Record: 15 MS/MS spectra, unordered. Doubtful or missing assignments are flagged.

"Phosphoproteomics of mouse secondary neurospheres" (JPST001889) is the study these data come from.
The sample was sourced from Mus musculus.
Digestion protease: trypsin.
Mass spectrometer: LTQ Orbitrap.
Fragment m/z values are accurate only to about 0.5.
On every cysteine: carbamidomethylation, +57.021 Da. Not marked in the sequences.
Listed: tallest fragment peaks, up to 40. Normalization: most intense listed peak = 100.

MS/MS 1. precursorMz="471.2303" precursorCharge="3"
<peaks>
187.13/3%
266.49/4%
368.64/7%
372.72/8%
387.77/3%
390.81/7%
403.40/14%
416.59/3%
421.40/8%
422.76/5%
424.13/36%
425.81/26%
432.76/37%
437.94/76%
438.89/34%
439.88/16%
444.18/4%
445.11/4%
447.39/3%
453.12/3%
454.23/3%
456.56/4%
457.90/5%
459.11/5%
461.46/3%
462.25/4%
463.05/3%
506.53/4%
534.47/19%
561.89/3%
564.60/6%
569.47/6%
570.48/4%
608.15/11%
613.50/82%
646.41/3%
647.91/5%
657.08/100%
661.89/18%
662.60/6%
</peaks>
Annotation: 657.08 y11²⁺; 613.50 y10²⁺; 534.47 y4; 403.40 y3 or y10-H2O³⁺; 608.15 y11-H3PO4²⁺; 372.72 y6²⁺; 390.81 b8-H3PO4²⁺; 457.90 y8-H3PO4²⁺; 187.13 b2; 561.89 b10²⁺
Proposed peptide: VSGRTS(+79.97)PLMLDR
Reliability: medium, 80%
Competing matches: VSGRT(+79.97)SPLMLDR [very low, 20%]
The site of the modification is ambiguous.

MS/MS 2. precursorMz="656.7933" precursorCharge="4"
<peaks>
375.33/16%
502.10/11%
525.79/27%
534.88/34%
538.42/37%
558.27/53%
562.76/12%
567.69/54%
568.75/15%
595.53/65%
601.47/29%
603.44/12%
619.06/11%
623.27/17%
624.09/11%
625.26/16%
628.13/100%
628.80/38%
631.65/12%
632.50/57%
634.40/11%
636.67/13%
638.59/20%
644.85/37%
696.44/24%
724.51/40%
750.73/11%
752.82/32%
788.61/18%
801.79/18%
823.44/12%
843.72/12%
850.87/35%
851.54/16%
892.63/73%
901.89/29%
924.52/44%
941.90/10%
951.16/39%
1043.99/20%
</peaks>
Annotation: 892.63 b16-H2O²⁺; 632.50 prec-H3PO4⁴⁺; 567.69 b15³⁺; 924.52 y8; 724.51 y6; 951.16 b17²⁺; 538.42 y4; 850.87 b15²⁺; 534.88 b14³⁺; 752.82 b13²⁺ or b14-H3PO4²⁺; 601.47 b6; 1043.99 b19²⁺; 801.79 b14²⁺ or b15-H3PO4²⁺; 375.33 y3; 625.26 y11²⁺; 823.44 y7
Proposed peptide: GNRTDGS(+79.97)IS(+79.97)GDRQPVTVADYISR
Reliability: low, 60%
Competing matches: GNRT(+79.97)DGSIS(+79.97)GDRQPVTVADYISR [very low, 15%]; GNRT(+79.97)DGS(+79.97)ISGDRQPVTVADYISR [very low, 15%]
The site of the modification is ambiguous.

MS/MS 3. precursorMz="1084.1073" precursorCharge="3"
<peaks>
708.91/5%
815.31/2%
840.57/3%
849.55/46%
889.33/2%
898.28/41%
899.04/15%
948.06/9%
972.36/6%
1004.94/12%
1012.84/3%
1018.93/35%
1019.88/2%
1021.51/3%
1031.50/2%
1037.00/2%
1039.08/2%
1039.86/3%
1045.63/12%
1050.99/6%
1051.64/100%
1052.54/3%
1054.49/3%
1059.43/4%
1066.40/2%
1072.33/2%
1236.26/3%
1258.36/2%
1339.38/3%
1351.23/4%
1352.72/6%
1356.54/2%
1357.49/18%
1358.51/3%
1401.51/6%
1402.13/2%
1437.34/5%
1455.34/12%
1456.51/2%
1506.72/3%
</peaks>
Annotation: 1051.64 prec-H3PO4³⁺; 849.55 y16-H3PO4²⁺ or y15²⁺; 898.28 y16²⁺; 1357.49 b13-H3PO4; 1455.34 b13; 1004.94 y27³⁺; 948.06 y17²⁺; 1401.51 y25²⁺; 1352.72 y25-H3PO4²⁺; 708.91 y13²⁺; 1351.23 y24²⁺; 1358.51 b13-H3PO4 iso1; 1339.38 b12-NH3; 1506.72 y27²⁺; 1021.51 y18²⁺; 1356.54 b12; 1037.00 y19-H3PO4²⁺; 1456.51 b13 iso1
Proposed peptide: AS(+79.97)PITNDGEDEFVPS(+79.97)DGLDKDEYAFSSGK
Reliability: low, 40%
Competing matches: AS(+79.97)PITNDGEDEFVPSDGLDKDEYAFS(+79.97)SGK [very low, 25%]; AS(+79.97)PITNDGEDEFVPSDGLDKDEYAFSS(+79.97)GK [very low, 25%]
The site of the modification is ambiguous.

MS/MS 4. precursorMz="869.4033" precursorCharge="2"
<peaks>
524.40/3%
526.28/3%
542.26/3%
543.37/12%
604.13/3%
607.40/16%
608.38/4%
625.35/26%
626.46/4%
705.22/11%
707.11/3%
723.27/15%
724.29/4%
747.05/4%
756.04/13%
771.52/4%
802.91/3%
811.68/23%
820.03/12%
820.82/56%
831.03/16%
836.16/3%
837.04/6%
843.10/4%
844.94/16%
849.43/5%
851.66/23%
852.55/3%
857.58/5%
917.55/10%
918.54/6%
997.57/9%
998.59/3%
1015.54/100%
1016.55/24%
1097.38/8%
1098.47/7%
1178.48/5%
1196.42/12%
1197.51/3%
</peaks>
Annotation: 1015.54 y9; 820.82 prec-H3PO4²⁺; 625.35 b7-H3PO4; 1016.55 y9 iso1; 723.27 b7; 756.04 y14²⁺; 543.37 y5; 820.03 y15²⁺; 1196.42 y10; 705.22 b7-H2O; 917.55 b9 or y9-H3PO4; 997.57 b10-NH3 or y9-H2O; 1097.38 b11-H3PO4; 526.28 y5-NH3; 524.40 b6-H2O; 542.26 b6
Proposed peptide: VQGTGVT(+79.97)PPPT(+79.97)PLGTR
Reliability: fairly high, 85%
Competing matches: VQGT(+79.97)GVTPPPT(+79.97)PLGTR [very low, 10%]
The site of the modification is ambiguous.

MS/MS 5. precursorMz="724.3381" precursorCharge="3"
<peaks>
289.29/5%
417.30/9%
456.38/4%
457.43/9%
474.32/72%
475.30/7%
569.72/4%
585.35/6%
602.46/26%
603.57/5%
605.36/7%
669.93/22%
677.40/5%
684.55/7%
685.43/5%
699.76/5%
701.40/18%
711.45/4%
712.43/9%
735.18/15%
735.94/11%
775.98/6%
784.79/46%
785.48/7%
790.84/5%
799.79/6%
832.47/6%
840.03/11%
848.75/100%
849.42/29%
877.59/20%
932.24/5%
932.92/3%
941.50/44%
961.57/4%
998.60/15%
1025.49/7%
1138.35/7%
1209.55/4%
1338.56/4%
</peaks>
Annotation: 848.75 b14²⁺; 474.32 y4; 784.79 b13²⁺; 941.50 b16²⁺; 602.46 y5; 669.93 b11²⁺; 877.59 b15²⁺; 701.40 y6; 998.60 b17²⁺; 735.18 b12²⁺; 840.03 b14-H2O²⁺; 417.30 y3; 475.30 y4 iso1; 605.36 b10²⁺; 1025.49 b8; 832.47 y7; 585.35 y5-NH3; 775.98 b13-H2O²⁺; 799.79 b14-H3PO4²⁺; 603.57 y5 iso1; 289.29 y2; 961.57 y8; 569.72 b9²⁺; 1338.56 b11; 456.38 y4-H2O; 1209.55 b10
Proposed peptide: T(+79.97)RTSQEELLAEMVQGQNR as its M+1 isotope
Reliability: fairly high, 90%
Competing matches: none close

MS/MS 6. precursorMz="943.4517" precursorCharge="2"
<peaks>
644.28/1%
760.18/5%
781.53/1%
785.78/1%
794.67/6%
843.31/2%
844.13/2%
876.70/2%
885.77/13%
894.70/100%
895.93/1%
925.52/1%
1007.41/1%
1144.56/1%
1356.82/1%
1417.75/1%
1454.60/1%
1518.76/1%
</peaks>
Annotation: 894.70 prec-H3PO4²⁺; 794.67 y15-H3PO4²⁺; 760.18 y14²⁺; 1454.60 b13; 644.28 b7-H3PO4; 1007.41 b10-H3PO4
Proposed peptide: SLS(+79.97)TSGESLYHVLGLDK
Reliability: fairly high, 85%
Competing matches: S(+79.97)LSTSGESLYHVLGLDK [very low, 5%]
The site of the modification is ambiguous.

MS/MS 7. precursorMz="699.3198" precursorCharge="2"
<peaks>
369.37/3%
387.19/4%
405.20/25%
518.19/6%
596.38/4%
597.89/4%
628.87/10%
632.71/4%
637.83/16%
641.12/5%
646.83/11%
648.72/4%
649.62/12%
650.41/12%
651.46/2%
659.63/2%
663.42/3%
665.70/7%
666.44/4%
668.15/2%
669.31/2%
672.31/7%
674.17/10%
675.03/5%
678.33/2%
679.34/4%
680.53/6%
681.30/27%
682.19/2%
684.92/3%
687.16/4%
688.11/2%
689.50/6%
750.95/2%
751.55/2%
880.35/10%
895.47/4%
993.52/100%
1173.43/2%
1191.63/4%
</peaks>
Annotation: 993.52 b8; 405.20 y4; 637.83 b11-H2O²⁺; 650.41 prec-H3PO4²⁺; 646.83 b11²⁺; 880.35 b7; 518.19 y5; 895.47 b8-H3PO4; 387.19 y4-H2O; 1191.63 b10; 597.89 b11-H3PO4²⁺; 1173.43 b10-H2O
Proposed peptide: LRQS(+79.97)GEELPTTS
Reliability: fairly high, 90%
Competing matches: none close

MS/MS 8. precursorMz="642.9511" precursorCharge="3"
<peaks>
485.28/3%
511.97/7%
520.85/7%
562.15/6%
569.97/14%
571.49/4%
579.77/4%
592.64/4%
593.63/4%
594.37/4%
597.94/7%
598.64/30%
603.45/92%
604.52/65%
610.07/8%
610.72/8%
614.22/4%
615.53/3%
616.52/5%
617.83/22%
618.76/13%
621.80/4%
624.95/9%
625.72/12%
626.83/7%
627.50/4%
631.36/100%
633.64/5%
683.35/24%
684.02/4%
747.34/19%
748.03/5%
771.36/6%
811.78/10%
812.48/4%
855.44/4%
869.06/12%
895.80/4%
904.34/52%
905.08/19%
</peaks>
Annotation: 603.45 b15³⁺; 904.34 b15²⁺; 683.35 b11²⁺; 617.83 b10-H2O²⁺; 747.34 b12²⁺; 569.97 b9²⁺; 869.06 b14²⁺; 811.78 b13²⁺; 520.85 b9-H3PO4²⁺; 562.15 y5; 771.36 y7-H2O; 855.44 b15-H3PO4²⁺; 485.28 b8-H3PO4²⁺
Proposed peptide: RLKS(+79.97)STS(+79.97)FANIQENAT
Reliability: very low, 35%
Competing matches: RLKSS(+79.97)TS(+79.97)FANIQENAT [very low, 20%]; RLKS(+79.97)S(+79.97)TSFANIQENAT [very low, 20%]; RLKS(+79.97)ST(+79.97)SFANIQENAT [very low, 10%]
The site of the modification is ambiguous.

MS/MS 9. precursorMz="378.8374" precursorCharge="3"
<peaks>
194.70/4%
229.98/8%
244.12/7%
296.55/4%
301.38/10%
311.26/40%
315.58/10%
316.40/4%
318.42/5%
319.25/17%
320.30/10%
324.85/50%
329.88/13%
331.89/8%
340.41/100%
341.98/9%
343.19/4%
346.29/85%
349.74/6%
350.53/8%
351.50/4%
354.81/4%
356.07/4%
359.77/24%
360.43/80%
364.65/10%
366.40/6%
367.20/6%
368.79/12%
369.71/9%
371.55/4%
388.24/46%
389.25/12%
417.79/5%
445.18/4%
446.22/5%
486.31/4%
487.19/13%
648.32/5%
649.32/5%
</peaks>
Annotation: 346.29 prec-H3PO4³⁺; 324.85 y6²⁺ or y8³⁺; 388.24 y4; 487.19 b3; 368.79 b6-H3PO4²⁺; 301.38 y3; 649.32 b5-H3PO4; 648.32 y6; 417.79 b6²⁺; 194.70 y4²⁺
Proposed peptide: YRS(+79.97)PYSGPK
Reliability: fairly high, 85%
Competing matches: none close

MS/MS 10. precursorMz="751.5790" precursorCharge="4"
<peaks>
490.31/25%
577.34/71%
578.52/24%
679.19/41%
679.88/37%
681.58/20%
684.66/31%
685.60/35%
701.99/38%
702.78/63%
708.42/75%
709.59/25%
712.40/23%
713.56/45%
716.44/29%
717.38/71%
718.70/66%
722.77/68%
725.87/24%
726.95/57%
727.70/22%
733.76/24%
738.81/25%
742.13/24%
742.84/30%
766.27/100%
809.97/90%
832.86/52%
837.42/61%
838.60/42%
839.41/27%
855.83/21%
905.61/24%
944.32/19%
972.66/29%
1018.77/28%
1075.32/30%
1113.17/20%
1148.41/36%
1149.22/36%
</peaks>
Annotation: 766.27 b23³⁺; 809.97 b24³⁺; 708.42 y6; 577.34 y5; 837.42 y7; 726.95 prec-H3PO4⁴⁺; 1148.41 b23²⁺; 685.60 b21³⁺; 972.66 y19²⁺; 709.59 y6 iso1; 490.31 y4; 725.87 y14-H2O²⁺; 578.52 y5 iso1; 905.61 b27³⁺; 1113.17 y22²⁺; 944.32 y18²⁺
Proposed peptide: TPEGRAS(+79.97)PALGSGHHDGSGDSLEMSSLDR
Reliability: low, 40%
Competing matches: T(+79.97)PEGRASPALGSGHHDGSGDSLEMSSLDR [low, 40%]
The site of the modification is ambiguous.

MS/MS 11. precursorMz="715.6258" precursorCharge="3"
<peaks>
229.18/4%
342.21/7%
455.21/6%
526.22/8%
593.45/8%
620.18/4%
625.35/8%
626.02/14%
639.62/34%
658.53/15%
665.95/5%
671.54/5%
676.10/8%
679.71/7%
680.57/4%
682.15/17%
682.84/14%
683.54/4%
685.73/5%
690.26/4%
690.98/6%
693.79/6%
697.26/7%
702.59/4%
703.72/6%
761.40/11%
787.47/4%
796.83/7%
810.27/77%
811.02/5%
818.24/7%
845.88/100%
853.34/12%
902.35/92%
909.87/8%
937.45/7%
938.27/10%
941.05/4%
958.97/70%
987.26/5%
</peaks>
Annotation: 845.88 y15²⁺; 902.35 y16²⁺; 810.27 y14²⁺; 958.97 y17²⁺; 639.62 y17³⁺; 682.84 prec-H3PO4³⁺; 853.34 y16-H3PO4²⁺; 761.40 y14-H3PO4²⁺; 593.45 b11²⁺; 526.22 b5; 909.87 y17-H3PO4²⁺; 796.83 y15-H3PO4²⁺; 342.21 b3; 697.26 y12²⁺; 455.21 b4; 229.18 b2
Proposed peptide: DIILAPESCEGS(+79.97)PSSAHS(+79.97)K
Reliability: very low, 15%
Competing matches: DIILAPES(+79.97)CEGS(+79.97)PSSAHSK [very low, 15%]; DIILAPESCEGS(+79.97)PSS(+79.97)AHSK [very low, 15%]; DIILAPESCEGS(+79.97)PS(+79.97)SAHSK [very low, 15%]
The site of the modification is ambiguous.

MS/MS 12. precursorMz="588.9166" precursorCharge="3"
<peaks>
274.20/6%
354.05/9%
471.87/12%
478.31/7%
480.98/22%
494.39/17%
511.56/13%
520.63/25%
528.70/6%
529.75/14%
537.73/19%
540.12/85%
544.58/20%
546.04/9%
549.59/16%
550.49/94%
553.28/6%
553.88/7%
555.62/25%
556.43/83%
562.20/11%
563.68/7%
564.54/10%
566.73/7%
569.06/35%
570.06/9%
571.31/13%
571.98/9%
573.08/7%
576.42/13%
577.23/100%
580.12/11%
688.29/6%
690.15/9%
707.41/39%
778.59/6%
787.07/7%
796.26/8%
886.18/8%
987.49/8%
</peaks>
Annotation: 556.43 prec-H3PO4³⁺; 707.41 y6; 520.63 b10-H2O²⁺; 480.98 b10-H3PO4²⁺; 494.39 b9²⁺; 529.75 b10²⁺; 576.42 y5-NH3 or b6-H3PO4; 987.49 b9; 886.18 b8; 796.26 b15²⁺; 478.31 y4; 274.20 y2; 778.59 y7
Proposed peptide: HTGPNS(+79.97)PDTANDGFVR
Reliability: fairly high, 85%
Competing matches: HT(+79.97)GPNSPDTANDGFVR [very low, 10%]
The site of the modification is ambiguous.

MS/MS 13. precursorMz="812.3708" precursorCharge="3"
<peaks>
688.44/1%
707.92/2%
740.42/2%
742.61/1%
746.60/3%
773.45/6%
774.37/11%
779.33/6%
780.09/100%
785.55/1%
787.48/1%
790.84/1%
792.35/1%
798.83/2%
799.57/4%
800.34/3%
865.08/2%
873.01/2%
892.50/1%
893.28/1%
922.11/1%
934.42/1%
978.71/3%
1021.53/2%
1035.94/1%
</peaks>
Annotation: 780.09 prec-H3PO4³⁺; 978.71 y18²⁺
Proposed peptide: RGVS(+79.97)GDREENSFSLNSSISSAR
Reliability: low, 45%
Competing matches: RGVSGDREENS(+79.97)FSLNSSISSAR [very low, 10%]
The site of the modification is ambiguous.

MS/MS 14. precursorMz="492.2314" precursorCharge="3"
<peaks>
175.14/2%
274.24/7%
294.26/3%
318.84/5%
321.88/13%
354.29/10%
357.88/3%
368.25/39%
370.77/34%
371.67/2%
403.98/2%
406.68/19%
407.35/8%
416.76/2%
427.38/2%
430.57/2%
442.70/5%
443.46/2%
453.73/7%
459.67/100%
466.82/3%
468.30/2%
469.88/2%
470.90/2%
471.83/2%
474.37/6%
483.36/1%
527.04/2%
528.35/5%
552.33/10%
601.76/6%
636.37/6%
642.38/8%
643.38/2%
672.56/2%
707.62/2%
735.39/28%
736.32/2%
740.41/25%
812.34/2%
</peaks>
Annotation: 459.67 prec-H3PO4³⁺; 368.25 b7²⁺; 370.77 y6²⁺; 735.39 b7; 740.41 y6; 321.88 y6-H3PO4²⁺; 552.33 b11-H3PO4²⁺; 274.24 y2; 474.37 b9²⁺; 636.37 b6; 318.84 b6²⁺; 528.35 y4; 294.26 b2; 416.76 b8²⁺; 175.14 y1; 736.32 b7 iso1
Proposed peptide: HRPSTGVPDSS(+79.97)VR
Reliability: medium, 65%
Competing matches: HRPSTGVPDS(+79.97)SVR [very low, 30%]
The site of the modification is ambiguous.

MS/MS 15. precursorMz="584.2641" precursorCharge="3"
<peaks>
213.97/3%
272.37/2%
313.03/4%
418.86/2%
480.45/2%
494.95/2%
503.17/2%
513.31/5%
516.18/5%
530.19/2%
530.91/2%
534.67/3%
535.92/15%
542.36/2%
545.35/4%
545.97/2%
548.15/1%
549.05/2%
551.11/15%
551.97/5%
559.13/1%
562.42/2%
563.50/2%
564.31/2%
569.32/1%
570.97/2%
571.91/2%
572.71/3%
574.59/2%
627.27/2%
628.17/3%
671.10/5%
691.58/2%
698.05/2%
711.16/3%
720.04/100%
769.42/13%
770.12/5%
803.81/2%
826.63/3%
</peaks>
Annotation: 720.04 y12²⁺; 769.42 y13²⁺; 313.03 b3; 213.97 b2; 826.63 y14²⁺; 628.17 y6-H3PO4
Proposed peptide: VNVPEESRNGETS(+79.97)PR
Reliability: fairly high, 90%
Competing matches: VNVPEESRNGET(+79.97)SPR [very low, 5%]
The site of the modification is ambiguous.